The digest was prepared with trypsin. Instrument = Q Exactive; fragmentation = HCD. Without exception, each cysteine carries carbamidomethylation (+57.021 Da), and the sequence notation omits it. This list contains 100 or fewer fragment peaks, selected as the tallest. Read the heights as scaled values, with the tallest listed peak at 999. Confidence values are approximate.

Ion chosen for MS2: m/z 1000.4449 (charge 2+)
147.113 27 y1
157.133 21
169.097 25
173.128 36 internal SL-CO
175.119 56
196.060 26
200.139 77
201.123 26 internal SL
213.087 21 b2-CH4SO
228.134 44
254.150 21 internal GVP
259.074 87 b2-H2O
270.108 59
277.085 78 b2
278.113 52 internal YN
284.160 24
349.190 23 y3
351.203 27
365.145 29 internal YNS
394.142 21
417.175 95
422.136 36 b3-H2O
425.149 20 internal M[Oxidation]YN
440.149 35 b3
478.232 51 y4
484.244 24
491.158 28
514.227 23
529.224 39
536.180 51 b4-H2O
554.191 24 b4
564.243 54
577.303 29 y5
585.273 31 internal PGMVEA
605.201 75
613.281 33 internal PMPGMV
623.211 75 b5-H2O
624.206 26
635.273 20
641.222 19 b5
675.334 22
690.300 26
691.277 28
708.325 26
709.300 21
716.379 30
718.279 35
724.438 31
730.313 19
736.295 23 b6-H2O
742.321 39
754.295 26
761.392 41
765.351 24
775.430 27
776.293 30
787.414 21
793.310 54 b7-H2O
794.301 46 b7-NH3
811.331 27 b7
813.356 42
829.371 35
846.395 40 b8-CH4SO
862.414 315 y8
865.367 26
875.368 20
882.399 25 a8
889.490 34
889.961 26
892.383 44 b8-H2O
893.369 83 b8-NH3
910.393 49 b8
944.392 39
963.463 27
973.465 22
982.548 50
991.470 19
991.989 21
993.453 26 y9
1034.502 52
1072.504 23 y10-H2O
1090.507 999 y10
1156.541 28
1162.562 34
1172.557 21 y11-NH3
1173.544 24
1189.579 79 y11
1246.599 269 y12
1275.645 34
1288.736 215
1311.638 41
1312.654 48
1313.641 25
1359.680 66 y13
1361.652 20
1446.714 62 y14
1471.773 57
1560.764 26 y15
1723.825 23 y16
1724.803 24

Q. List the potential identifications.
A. EM[Oxidation]YNSLGVPMPGMVEAMK
Estimated probability: 90%

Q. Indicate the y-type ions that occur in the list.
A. y1, y3, y4, y5, y8, y9, y10, y11, y12, y13, y14, y15 and y16.

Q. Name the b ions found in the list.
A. b2, b3, b4, b5, b7 and b8.

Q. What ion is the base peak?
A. The ion observed at m/z 1090.507 is y10. It represents the last 10 residues (PMPGMVEAMK), charge 1+.

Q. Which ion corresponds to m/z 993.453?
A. That peak, m/z 993.453, is y9: the last 9 residues (MPGMVEAMK), charge 1+.